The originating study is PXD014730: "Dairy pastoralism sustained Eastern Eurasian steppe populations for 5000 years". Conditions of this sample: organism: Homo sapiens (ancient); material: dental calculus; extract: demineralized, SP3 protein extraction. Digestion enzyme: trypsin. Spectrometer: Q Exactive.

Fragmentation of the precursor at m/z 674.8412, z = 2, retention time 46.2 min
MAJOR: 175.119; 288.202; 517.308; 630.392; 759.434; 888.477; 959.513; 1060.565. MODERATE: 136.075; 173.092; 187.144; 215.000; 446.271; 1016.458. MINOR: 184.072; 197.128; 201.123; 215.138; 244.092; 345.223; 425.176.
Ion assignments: 173.092: internal TA; 175.119: y1; 184.072: b3-18; 345.223: y3; 446.271: y4; 517.308: y5; 630.392: y6; 759.434: y7; 888.477: y8; 959.513: y9; 1060.565: y10
Candidate: GSGSTAEEIATAVR (confident)
PTMs: none
Formula: C54H93N17O23
Calculated mass: 1347.6630 Da
Precursor mass error: +3.6 ppm
Backbone bonds with an ion: 9 of 13
Measured neutral mass: 1347.668 Da
Specificity: one end was not made by the enzyme